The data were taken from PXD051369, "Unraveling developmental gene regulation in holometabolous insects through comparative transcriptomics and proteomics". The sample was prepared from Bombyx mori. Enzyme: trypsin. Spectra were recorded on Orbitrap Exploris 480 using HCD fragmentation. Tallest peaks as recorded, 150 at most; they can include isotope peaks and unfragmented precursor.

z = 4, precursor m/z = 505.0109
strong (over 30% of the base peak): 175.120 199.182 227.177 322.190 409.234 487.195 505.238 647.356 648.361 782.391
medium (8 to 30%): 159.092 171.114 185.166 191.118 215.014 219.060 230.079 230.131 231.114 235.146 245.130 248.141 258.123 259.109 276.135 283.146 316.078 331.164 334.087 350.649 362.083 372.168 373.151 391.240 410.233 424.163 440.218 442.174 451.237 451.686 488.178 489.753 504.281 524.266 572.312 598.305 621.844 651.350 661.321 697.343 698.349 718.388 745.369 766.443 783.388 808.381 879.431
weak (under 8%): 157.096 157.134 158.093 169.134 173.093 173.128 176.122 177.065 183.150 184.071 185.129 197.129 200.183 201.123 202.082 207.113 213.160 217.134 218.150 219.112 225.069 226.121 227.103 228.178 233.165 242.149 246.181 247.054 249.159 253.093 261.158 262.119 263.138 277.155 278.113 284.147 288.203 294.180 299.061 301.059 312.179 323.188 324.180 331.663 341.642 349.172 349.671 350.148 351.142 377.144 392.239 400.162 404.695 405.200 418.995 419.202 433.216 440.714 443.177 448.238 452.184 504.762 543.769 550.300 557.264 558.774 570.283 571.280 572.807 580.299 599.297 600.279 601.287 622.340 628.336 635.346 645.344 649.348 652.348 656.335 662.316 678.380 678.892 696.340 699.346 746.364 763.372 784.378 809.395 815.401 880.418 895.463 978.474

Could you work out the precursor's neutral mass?
Multiplying (m/z − 1.00728) by 4 gives a neutral mass of 2016.014 Da.

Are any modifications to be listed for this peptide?
None to report.

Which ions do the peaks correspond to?
y(1) +R = 175.120, y(2) +H = 312.179, y(3) +P = 409.234, y(4) +D = 524.266, y(5) +H = 661.321, y(5)++ = 331.164, y(6) +F = 808.381, y(6)++ = 404.695, y(7) +A = 879.431, y(7)++ = 440.218, y(8)++ +V = 489.753, y(9)++ +Y = 571.280, b(6) = 763.372, y(1)-NH3 = 158.093, b(4)-H2O = 451.237, b(4)-H2O++ = 226.121, b(5)-H2O = 598.305, b(6)-H2O = 745.369, y(1) isotope = 176.122, y(5)++ isotope = 331.663, y(6)++ isotope = 405.200, y(3) isotope = 410.233

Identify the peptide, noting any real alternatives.
ENKPFFLYVAFHDPHR
Est. probability: 99%
Could also be: nothing close

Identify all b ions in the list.
b6.

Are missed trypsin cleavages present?
No, none.

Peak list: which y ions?
y1, y2, y3, y4, y5, y6, y7, y8 and y9.

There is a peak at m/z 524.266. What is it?
m/z 524.266 represents y(4), namely the last 4 residues (DPHR), charge 1+.